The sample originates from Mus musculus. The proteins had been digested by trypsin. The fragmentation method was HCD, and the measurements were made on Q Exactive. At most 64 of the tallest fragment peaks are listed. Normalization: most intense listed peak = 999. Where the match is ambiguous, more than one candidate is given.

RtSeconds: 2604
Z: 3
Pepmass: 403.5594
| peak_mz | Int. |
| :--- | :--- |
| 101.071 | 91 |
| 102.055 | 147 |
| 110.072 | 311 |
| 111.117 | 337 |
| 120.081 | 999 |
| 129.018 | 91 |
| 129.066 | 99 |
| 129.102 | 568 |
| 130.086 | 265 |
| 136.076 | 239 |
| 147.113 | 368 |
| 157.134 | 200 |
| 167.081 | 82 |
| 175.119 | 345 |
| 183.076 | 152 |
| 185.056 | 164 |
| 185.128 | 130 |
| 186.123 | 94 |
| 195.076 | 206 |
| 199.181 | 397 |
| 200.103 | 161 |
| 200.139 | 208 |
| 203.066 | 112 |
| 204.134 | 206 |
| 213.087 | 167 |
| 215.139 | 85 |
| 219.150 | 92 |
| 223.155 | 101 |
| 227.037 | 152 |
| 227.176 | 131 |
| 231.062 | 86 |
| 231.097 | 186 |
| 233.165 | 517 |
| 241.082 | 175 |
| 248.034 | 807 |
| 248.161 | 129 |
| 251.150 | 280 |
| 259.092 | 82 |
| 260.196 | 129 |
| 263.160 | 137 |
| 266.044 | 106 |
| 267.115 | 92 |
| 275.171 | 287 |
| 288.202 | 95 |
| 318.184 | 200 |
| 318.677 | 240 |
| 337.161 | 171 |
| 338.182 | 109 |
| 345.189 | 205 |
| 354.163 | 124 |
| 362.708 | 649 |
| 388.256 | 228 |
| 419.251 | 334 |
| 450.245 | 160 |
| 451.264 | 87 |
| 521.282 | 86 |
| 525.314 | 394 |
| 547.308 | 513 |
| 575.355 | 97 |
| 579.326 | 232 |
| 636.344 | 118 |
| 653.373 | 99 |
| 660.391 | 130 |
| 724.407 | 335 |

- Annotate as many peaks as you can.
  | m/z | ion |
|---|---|
| 147.113 | y1 |
| 204.134 | y2 |
| 275.171 | y3 |
| 388.256 | y4 |
| 525.314 | y5 |
| 263.160 | y5(2+) |
| 653.373 | y6 |
| 724.407 | y7 |
| 362.708 | y7(2+) |
| 419.251 | y8(2+) |
| 259.092 | b2 |
| 129.102 | y1-H2O |
| 130.086 | y1-NH3 |
| 186.123 | y2-H2O |
| 636.344 | y6-NH3 |
| 318.677 | y6-NH3(2+) |
| 241.082 | b2-H2O |
| 354.163 | b3-H2O |
| 102.055 | a1 |
| 231.097 | a2 |
| 337.161 | int(AQH) |
| 450.245 | int(LAQH) |
| 101.071 | Q immonium |
| 110.072 | H immonium |

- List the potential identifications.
  EELLAQHLAGK, 99%

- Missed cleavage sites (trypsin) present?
  None.

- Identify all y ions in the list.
  y1, y2, y3, y4, y5, y6, y7 and y8.

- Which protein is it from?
  Epiplakin (Eppk1, Q8R0W0), residues 2661 to 2671.